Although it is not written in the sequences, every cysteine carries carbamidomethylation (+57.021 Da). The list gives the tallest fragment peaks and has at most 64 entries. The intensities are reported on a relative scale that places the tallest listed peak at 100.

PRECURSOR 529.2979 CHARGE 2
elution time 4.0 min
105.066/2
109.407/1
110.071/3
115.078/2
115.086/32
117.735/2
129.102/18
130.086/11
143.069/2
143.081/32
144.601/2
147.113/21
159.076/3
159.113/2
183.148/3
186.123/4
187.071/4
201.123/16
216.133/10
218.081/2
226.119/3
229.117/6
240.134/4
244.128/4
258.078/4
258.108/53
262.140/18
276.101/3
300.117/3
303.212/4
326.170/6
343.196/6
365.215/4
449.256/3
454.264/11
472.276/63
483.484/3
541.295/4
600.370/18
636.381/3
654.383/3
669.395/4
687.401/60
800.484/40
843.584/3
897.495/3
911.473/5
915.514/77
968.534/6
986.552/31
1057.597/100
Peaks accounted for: 147.113 [y1], 262.140 [y2], 472.276 [y4], 600.370 [y5], 687.401 [y6], 800.484 [y7], 915.514 [y8], 986.552 [y9], 143.081 [b2], 258.108 [b3], 911.473 [b9], 129.102 [y1-18], 130.086 [y1-17], 244.128 [y2-18], 454.264 [y4-18], 669.395 [y6-18], 897.495 [y8-18], 449.256 [y8-18^2+], 968.534 [y9-18], 115.086 [a2], 159.076 [internal-AD-28], 187.071 [internal-AD], 201.123 [internal-LS], 216.133 [internal-SK], 229.117 [internal-DL], 326.170 [internal-PID]
Assignment: AADLSKPIDK
Confidence in the match: 0.99
Modifications: none | Chemical formula: C46H80N12O16 | Explained intensity: 76% | Bonds covered: 8 of 9 | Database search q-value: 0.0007 | Measured neutral mass: 1056.581 Da

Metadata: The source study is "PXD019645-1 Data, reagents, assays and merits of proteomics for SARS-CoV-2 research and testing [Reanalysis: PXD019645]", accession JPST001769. Proteins were digested with trypsin. These spectra were measured on Orbitrap Fusion Lumos.